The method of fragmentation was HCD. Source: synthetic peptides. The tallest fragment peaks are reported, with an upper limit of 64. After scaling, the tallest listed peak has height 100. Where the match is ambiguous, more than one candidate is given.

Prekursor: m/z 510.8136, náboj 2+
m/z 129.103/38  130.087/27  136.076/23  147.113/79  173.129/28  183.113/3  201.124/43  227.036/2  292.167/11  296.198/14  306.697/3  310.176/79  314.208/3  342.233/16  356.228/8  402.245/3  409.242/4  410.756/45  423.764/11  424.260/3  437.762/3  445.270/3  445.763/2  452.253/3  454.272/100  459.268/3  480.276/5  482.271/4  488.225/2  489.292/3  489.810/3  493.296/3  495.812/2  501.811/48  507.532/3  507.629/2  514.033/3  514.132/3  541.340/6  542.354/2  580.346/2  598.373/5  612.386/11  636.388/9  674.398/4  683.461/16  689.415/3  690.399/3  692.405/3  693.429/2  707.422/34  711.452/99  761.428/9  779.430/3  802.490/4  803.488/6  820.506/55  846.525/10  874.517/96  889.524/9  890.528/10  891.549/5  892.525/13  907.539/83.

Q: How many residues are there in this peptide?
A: 9 residues long.

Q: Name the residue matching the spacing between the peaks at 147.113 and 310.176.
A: The gap is 163.063, which matches tyrosine (Y), residue mass 163.063.

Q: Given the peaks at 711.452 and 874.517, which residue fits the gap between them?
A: Gap 163.065: tyrosine (Y), residue mass 163.063.

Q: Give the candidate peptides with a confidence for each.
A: ISLARAVYK
Match probability: 0.99

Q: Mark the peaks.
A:
y_1: 147.113
y_2: 310.176
y_3: 409.242
y_5: 636.388
y_6: 707.422
y_7: 820.506
y_7^2+: 410.756
y_8: 907.539
y_8^2+: 454.272
b_2: 201.124
b_3: 314.208
b_6: 612.386
b_6^2+: 306.697
b_7: 711.452
b_7^2+: 356.228
b_8: 874.517
b_8^2+: 437.762
y_1-H2O: 129.103
y_1-NH3: 130.087
y_2-H2O: 292.167
y_6-NH3: 690.399
y_7-NH3^2+: 402.245
y_8-H2O: 889.524
y_8-H2O^2+: 445.270
y_8-NH3^2+: 445.763
b_2-H2O: 183.113
b_3-H2O: 296.198
a_2: 173.129
a_7: 683.461
a_8: 846.525
precursor-H2O^2+: 501.811
immonium Y: 136.076
y_8-H2O iso1: 890.528

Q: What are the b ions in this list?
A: b2, b3, b6, b7 and b8.

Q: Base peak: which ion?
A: m/z: 454.272 | Ion: y_8^2+ | Description: the last 8 residues (SLARAVYK), charge 2+

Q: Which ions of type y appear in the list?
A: y1, y2, y3, y5, y6, y7 and y8.

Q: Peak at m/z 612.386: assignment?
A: Identity of m/z 612.386: b_6 - the first 6 residues (ISLARA), charge 1+.